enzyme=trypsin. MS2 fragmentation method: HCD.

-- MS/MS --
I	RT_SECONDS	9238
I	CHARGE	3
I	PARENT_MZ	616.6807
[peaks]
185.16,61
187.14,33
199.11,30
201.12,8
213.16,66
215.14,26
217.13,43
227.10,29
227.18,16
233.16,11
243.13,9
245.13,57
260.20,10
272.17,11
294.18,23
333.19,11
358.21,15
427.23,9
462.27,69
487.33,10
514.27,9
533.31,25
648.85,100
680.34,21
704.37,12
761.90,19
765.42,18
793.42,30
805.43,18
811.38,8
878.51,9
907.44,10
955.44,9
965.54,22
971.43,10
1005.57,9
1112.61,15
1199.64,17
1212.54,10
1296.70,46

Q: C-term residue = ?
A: That is arginine (R).

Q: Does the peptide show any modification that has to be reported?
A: Modifications to report: none.

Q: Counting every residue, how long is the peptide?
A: 16 residues long.

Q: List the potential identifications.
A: VLIPEPSFSLYDKLAR
ID confidence: confident, 99%

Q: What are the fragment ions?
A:
  185.16 a2
  199.11 PE-CO internal
  201.12 SL internal
  213.16 b2
  227.10 PE internal
  227.18 LI internal
  487.33 y4
  648.85 y11++
  704.37 y12-H2O++
  761.90 y13++
  765.42 y6
  793.42 b14-NH3++
  878.51 y7
  965.54 y8
  1112.61 y9
  1199.64 y10
  1296.70 y11

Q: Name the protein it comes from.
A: Histidinol-phosphate aminotransferase (hisC, Q8KD01), residues 100 to 115.

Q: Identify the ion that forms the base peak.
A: For m/z 648.85, the assignment is y11++: the last 11 residues (PSFSLYDKLAR), charge 2+.

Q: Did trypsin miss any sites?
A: 1 left uncut: after K13.